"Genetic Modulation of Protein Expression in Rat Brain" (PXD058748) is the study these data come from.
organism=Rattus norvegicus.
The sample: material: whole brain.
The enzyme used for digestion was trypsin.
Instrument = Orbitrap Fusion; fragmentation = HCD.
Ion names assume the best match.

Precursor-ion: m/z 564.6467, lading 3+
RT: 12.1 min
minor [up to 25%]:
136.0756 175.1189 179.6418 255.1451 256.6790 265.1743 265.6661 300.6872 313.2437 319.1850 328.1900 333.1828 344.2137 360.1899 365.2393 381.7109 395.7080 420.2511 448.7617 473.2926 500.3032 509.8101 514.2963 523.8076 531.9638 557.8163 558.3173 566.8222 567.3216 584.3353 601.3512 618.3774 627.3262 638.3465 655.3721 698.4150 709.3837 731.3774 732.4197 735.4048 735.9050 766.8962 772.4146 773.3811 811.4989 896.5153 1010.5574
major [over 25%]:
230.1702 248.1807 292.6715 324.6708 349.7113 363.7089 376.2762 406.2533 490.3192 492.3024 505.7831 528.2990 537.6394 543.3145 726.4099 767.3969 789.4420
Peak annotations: 376.2762 y1 +K(tmt) | 490.3192 y2 +N | 618.3774 y3 +Q | 732.4197 y4 +N | 789.4420 y5 +G | 324.6708 b3^2 +(tmt)-RM(ox)D | 360.1899 b4^2 +A | 395.7080 b5^2 +A | 473.2926 y2-17 | 601.3512 y3-17 | 772.4146 y5-17 | 514.2963 y8-17^2 | 584.3353 b3-64 | 655.3721 b4-64 | 726.4099 b5-64 | 773.3811 b5-17 | 896.5153 b7-64 | 1010.5574 b8-64 | 543.3145 prec-64^3 | 230.1702 tag ion
First choice: (tmt)-RM(ox)DAAIGNQNK(tmt) (very strong)
Molecular formula: C64[13C]8H124N20[15N]2O22S; Mass error: -0.5 ppm; Share of listed intensity explained: 38%; Cleavages seen: 8 of 10; Residues the ladder does not order: R1-D3